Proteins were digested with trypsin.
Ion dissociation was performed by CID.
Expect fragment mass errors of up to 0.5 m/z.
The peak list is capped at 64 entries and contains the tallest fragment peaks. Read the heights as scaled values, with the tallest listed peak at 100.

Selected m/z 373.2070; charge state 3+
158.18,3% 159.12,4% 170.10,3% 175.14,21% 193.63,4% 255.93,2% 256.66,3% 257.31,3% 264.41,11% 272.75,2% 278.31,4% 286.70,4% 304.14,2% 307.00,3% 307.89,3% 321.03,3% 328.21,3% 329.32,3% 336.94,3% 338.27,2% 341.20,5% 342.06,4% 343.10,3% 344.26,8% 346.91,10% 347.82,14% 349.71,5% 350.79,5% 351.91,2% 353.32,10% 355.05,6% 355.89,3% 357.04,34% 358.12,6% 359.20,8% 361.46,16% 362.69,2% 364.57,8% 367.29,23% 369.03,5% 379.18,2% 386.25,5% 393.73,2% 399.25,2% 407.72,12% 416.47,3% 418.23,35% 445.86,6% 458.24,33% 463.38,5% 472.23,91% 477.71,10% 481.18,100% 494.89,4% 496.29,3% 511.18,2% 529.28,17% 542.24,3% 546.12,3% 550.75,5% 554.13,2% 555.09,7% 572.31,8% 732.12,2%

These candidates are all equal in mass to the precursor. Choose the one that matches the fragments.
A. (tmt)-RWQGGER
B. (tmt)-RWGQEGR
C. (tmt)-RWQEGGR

Chosen: A ((tmt)-RWQGGER).

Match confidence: 0.98
Interpreted peaks: 175.14 is y1, 304.14 is y2, 361.46 is y3, 418.23 is y4, 386.25 is b1, 572.31 is b2, 407.72 is b5^2, 472.23 is b6^2, 529.28 is y5-NH3, 159.12 is imm W